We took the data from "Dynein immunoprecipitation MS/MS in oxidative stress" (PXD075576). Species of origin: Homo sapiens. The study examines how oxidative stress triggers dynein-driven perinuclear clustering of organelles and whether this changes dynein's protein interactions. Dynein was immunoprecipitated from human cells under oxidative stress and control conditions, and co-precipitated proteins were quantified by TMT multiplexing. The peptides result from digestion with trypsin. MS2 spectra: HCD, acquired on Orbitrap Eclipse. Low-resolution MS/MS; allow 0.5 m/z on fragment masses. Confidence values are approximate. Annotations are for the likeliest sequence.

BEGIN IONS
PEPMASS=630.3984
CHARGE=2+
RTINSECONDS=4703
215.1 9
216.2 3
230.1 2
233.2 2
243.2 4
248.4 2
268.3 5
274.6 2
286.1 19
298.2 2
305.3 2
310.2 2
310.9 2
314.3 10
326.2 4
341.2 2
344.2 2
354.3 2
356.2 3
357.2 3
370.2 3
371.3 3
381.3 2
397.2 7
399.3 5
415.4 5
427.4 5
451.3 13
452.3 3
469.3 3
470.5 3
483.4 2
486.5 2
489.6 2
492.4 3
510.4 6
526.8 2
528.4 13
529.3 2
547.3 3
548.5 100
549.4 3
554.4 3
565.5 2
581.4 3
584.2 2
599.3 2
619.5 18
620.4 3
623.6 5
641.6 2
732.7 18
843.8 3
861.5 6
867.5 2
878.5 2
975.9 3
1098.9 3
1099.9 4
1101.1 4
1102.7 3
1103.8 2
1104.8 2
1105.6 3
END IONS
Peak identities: 215.1 is b2+ | 268.3 is b3-H2O+ | 286.1 is b3+ | 381.3 is b4-H2O+ | 399.3 is b4+ | 451.3 is y1+ | 452.3 is y1+ iso1 | 510.4 is b5-H2O+ | 528.4 is b5+ | 529.3 is b5+ iso1 | 548.5 is y2+ | 549.4 is y2+ iso1 | 619.5 is y3+ | 620.4 is y3+ iso1 | 732.7 is y4+ | 861.5 is y5+
Best hit: TLALELAPK[TMTpro]
Conf.: high
Also possible: n/a
Calculated mass: 1258.7821 Da | Precursor error: +0.1 ppm | Backbone bonds with an ion: 7 of 8 | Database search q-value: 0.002 | Measured neutral mass: 1258.782 Da | Residues the ladder does not order: T1-L2